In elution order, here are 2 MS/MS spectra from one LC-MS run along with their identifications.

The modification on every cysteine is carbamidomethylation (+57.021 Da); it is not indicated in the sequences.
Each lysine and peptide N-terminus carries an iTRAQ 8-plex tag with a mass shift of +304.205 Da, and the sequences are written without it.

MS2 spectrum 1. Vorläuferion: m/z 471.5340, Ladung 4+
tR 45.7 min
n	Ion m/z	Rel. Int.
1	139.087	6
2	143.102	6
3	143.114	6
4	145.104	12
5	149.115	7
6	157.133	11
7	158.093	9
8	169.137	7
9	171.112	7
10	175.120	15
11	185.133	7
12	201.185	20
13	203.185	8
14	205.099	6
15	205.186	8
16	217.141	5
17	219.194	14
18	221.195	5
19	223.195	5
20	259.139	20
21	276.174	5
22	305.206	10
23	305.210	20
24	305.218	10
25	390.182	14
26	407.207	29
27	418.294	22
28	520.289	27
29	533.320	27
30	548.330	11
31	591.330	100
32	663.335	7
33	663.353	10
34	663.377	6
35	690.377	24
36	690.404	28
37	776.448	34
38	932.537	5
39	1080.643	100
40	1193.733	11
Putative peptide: LDKDIVALMTR
How sure: confident
Matched peaks: 158.093 -> y1-NH3; 171.112 -> int VA; 175.120 -> y1; 259.139 -> y2-NH3; 305.210 -> cleaved tag; 390.182 -> y3-NH3; 407.207 -> y3; 418.294 -> b1; 520.289 -> y4; 533.320 -> b2; 548.330 -> int DK; 591.330 -> y5; 690.404 -> y6; 776.448 -> int DKDI; 1080.643 -> b4; 1193.733 -> b5

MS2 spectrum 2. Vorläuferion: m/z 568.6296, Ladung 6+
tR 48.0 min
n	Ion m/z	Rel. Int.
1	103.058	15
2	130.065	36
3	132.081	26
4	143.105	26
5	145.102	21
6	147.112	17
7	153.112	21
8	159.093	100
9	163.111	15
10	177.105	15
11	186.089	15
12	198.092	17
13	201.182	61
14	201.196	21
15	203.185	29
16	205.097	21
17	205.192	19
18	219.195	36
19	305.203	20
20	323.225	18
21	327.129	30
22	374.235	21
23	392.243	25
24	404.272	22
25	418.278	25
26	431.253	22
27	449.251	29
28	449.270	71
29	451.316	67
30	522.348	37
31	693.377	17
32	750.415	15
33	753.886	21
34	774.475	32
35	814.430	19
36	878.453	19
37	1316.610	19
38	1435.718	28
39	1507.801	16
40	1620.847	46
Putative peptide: SGPFGQIFRPDNFVFGQSGAGNNWAK
How sure: fairly confident
Matched peaks: 159.093 -> Imm-W; 327.129 -> int PDN; 392.243 -> b1; 431.253 -> b2-H2O; 449.270 -> b2; 451.316 -> y1; 522.348 -> y2; 693.377 -> b4; 750.415 -> b5; 878.453 -> b6; 1620.847 -> b12

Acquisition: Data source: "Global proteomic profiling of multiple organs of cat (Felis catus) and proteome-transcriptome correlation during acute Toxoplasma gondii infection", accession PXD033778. The sample originates from Felis catus. Sample conditions: time: 7 days post-infection. The protease used was trypsin. Tandem mass spectra were obtained on TripleTOF 5600.